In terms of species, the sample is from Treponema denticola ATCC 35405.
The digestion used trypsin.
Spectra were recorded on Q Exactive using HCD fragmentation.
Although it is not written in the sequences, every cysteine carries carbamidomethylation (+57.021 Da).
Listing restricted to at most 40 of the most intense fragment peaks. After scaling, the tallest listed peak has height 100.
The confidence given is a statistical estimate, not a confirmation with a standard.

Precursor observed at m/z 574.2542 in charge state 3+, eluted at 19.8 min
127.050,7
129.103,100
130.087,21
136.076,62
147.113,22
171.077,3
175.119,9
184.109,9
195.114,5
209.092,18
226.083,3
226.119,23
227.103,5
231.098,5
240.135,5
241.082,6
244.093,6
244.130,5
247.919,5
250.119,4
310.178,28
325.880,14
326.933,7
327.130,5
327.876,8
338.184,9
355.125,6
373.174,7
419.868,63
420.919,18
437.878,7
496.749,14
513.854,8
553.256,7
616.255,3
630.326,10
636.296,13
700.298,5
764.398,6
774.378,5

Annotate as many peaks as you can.
| m/z | ion |
|---|---|
| 129.103 | y1-H2O |
| 130.087 | y1-NH3 |
| 136.076 | Imm-Y |
| 147.113 | y1 |
| 226.119 | b2-H2O |
| 227.103 | b2-NH3 |
| 244.130 | b2 |
| 310.178 | y2 |
| 373.174 | b3 |
| 553.256 | y4 |
| 616.255 | b5 |
| 636.296 | y5-CH4SO |
| 700.298 | y5 |
| 764.398 | y6-CH4SO |

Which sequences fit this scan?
{"DKEENYNKM[+15.9949]NEYK": "almost certain, 99%"}

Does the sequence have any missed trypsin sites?
2 in total, after K2 and K8.

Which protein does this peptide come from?
RNA-binding protein KhpB N-terminal domain-containing protein (TDE_2682, Q73J93), residues 554 to 566.

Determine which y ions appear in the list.
y1, y2, y4 and y5.